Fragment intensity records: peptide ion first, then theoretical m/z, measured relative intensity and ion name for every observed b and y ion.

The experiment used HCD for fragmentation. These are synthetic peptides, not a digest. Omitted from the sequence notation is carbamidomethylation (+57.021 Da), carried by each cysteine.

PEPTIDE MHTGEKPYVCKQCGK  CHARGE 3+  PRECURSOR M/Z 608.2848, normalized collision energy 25
269.11 (325) b2+;
370.15 (50) b3+;
602.27 (999) b10++;
727.35 (125) y12++;
777.87 (649) y13++;
780.35 (50) y6+;
846.40 (50) y14++;
1139.53 (25) y9+

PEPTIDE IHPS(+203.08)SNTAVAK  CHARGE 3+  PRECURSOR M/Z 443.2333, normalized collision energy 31
147.11 (30) y1+;
218.15 (70) y2+;
251.15 (999) b2+;
317.22 (30) y3+;
388.26 (40) y4+;
489.30 (30) y5+;
690.38 (40) y7+

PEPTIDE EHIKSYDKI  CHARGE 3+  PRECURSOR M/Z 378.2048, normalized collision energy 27
132.10 (345) y1+;
254.65 (36) b4++;
260.20 (236) y2+;
267.11 (618) b2+;
269.65 (36) y4++;
313.16 (36) y5++;
375.22 (309) y3+;
377.21 (254) y6++;
380.19 (200) b3+;
433.75 (145) y7++;
501.26 (999) b8++;
502.28 (145) y8++;
508.29 (18) b4+;
538.29 (218) y4+;
625.32 (418) y5+;
753.41 (400) y6+;
873.41 (73) b7+

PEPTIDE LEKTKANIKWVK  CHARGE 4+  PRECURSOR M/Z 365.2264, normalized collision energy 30
147.11 (999) y1+;
243.13 (98) b2+;
246.18 (246) y2+;
371.23 (65) b3+;
394.24 (82) y6++;
405.92 (115) y10+++;
429.76 (147) y7++;
432.26 (491) y3+;
437.93 (98) b11+++;
448.94 (229) y11+++;
493.81 (147) y8++;
544.33 (524) y9++;
560.36 (311) y4+;
600.37 (65) b5+;
673.44 (49) y5+;
785.45 (65) b7+;
787.48 (115) y6+;
858.52 (197) y7+

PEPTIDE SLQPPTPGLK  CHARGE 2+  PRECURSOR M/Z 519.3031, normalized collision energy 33
147.11 (50) y1+;
201.12 (170) b2+;
306.69 (30) y6++;
317.22 (10) y3+;
329.18 (60) b3+;
355.22 (110) y7++;
414.27 (240) y4+;
515.32 (40) y5+;
612.37 (180) y6+;
709.42 (999) y7+;
837.48 (20) y8+

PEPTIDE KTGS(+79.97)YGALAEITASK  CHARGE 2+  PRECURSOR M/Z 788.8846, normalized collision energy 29
147.11 (418) y1+;
230.15 (302) b2+;
234.14 (999) y2+;
287.17 (128) b3+;
305.18 (662) y3+;
406.23 (941) y4+;
454.17 (81) b4+;
465.21 (35) b9++;
529.73 (81) b10++;
586.27 (46) b11++;
617.23 (23) b5+;
636.80 (139) b12++;
648.36 (372) y6+;
674.25 (35) b6+;
715.83 (46) b14++;
719.39 (581) y7+;
745.29 (151) b7+;
832.48 (476) y8+;
858.38 (163) b8+;
903.51 (209) y9+;
929.41 (186) b9+;
960.54 (778) y10+;
1058.46 (360) b10+;
1123.60 (476) y11+;
1171.54 (221) b11+;
1272.59 (93) b12+;
1290.60 (46) y12+;
1343.62 (105) b13+;
1347.62 (105) y13+;
1430.66 (70) b14+;
1448.67 (139) y14+

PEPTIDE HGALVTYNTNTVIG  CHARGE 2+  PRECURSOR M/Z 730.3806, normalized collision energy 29
189.12 (508) y2+;
195.09 (65) b2+;
266.12 (82) b3+;
288.19 (65) y3+;
379.21 (98) b4+;
478.28 (410) b5+;
479.24 (197) b9++;
579.32 (147) b6+;
586.79 (999) b11++;
742.39 (197) b7+;
856.43 (295) b8+;
957.48 (197) b9+;
1071.52 (98) b10+;
1172.57 (344) b11+;
1271.64 (393) b12+